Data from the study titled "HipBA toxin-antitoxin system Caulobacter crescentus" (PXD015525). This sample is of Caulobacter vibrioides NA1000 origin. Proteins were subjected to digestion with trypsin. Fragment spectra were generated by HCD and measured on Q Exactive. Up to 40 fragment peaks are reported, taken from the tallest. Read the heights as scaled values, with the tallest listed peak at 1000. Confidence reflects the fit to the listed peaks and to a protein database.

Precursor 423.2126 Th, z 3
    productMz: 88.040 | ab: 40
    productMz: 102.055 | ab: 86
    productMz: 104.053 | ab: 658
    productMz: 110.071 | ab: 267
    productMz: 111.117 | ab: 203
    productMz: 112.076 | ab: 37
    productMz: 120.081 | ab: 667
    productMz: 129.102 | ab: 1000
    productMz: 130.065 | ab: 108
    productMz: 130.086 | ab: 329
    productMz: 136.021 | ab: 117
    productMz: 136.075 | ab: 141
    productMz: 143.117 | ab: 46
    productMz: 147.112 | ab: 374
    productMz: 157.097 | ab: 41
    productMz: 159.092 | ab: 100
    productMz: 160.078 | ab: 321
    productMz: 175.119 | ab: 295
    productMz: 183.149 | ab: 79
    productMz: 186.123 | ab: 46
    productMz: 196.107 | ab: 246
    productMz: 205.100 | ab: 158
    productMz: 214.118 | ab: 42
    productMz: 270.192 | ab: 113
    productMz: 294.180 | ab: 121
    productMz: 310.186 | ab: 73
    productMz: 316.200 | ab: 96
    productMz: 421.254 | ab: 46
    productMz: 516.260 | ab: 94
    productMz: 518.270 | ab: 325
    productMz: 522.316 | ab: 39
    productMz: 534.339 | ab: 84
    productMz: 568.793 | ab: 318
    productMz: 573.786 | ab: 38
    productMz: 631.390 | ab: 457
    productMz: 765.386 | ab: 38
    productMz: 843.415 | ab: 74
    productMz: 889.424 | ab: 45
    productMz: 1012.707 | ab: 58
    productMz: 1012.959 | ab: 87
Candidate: MTGGRPTWSFK [99%]
Precursor error: -1.5 ppm | Measured neutral mass: 1266.616 Da | Order not shown by the fragments: G3-R5, P6-S9
Peak identities: M immonium (104.053), F immonium (120.081), y(1)-18 (129.102), y(1)-17 (130.086), y(1) (147.112), W immonium (159.092), a(2) (205.100), y(2) (294.180), y(9)^2 (518.270), y(10)^2 (568.793), y(6) (765.386)